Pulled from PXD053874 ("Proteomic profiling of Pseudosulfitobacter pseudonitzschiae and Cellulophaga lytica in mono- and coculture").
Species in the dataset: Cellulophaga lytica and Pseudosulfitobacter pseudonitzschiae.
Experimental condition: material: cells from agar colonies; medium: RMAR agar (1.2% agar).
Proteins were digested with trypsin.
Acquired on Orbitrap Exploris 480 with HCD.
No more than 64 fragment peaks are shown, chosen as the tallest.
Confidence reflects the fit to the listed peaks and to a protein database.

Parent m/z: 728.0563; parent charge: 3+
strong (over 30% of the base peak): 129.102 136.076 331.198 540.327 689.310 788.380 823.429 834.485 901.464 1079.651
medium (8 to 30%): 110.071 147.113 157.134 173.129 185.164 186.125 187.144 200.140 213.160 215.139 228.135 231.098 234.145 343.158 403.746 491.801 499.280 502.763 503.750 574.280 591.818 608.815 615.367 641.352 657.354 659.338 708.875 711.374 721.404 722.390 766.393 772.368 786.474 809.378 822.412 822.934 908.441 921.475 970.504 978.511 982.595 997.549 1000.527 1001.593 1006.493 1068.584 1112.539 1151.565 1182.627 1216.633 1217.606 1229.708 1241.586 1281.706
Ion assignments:
147.113: y1+ +K
234.145: y2+ +S
331.198: y3+ +P
574.280: y5+ +NE
689.310: y6+ +D
788.380: y7+ +V
901.464: y8+ +L
1000.527: y9+ +V
215.139: b2+ +TL
721.404: b6+
834.485: b7+ +I
997.549: b8+ +Y
499.280: b8++
1068.584: b9+ +A
1182.627: b10+ +N
591.818: b10++
1281.706: b11+ +V
641.352: b11++
129.102: y1-H2O+
187.144: a2+
185.164: int VL-CO
213.160: int VL
110.071: H immonium
136.076: Y immonium
Peptide: TLQLHQIYANVLVDNEPSK
Estimated confidence: 0.99
PTMs: none | Chemical formula: C97H156N26O31 | Calculated mass: 2181.1430 Da | Error: +1.9 ppm | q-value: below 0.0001 | Source protein: GCN5-related N-acetyltransferase (Celly_0006, F0REP9) | Location: 121-139 | Residues the ladder does not order: T1-L2, Q3-Q6, N15-E16